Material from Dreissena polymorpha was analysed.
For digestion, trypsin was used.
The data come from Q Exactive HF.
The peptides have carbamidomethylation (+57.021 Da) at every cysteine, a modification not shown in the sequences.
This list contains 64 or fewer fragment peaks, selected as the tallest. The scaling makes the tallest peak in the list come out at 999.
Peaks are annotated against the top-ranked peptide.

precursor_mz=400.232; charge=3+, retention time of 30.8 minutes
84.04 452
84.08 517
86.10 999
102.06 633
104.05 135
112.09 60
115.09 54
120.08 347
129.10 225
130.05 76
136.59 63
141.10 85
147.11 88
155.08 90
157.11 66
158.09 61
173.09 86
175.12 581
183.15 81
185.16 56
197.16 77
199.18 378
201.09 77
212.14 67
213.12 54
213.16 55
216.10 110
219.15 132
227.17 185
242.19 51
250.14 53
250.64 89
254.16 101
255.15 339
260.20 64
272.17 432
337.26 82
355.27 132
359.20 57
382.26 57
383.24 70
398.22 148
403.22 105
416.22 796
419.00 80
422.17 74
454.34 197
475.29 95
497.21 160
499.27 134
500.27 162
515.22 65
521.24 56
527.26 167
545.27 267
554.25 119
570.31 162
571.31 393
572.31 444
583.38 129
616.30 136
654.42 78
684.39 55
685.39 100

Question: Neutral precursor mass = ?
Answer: It comes to 1197.674 Da, via (m/z − 1.00728) × 3.

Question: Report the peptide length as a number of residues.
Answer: 11 residues in total.

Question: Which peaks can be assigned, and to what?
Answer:
| m/z | ion |
|---|---|
| 175.12 | y1 +R |
| 272.17 | y2 +P |
| 136.59 | y2(2+) |
| 359.20 | y3 +S |
| 416.22 | y4 +G |
| 545.27 | y5 +E |
| 616.30 | y6 +A |
| 242.19 | b2 +KL |
| 355.27 | b3 +L |
| 454.34 | b4 +V |
| 583.38 | b5 +E |
| 654.42 | b6 +A |
| 157.11 | y1-H2O |
| 158.09 | y1-NH3 |
| 254.16 | y2-H2O |
| 255.15 | y2-NH3 |
| 398.22 | y4-H2O |
| 527.26 | y5-H2O |
| 337.26 | b3-H2O |
| 173.09 | internal EA-CO |
| 185.16 | internal LV-CO |
| 199.18 | internal LL-CO |
| 201.09 | internal EA |
| 213.16 | internal LV |
| 227.17 | internal LL |
| 84.04 | imm(E-H2O) |
| 84.08 | imm(K-NH3) |
| 86.10 | imm(L/I) |
| 102.06 | imm(E) |
| 112.09 | imm(R-NH3) |

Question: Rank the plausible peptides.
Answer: KLLVEAEGSPR
Confidence in the match: 0.99

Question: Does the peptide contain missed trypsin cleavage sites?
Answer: Uncut after K1; total 1.

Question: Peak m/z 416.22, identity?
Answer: The peak at m/z 416.22 is assigned to y4, which represents the last 4 residues (GSPR), charge 1+.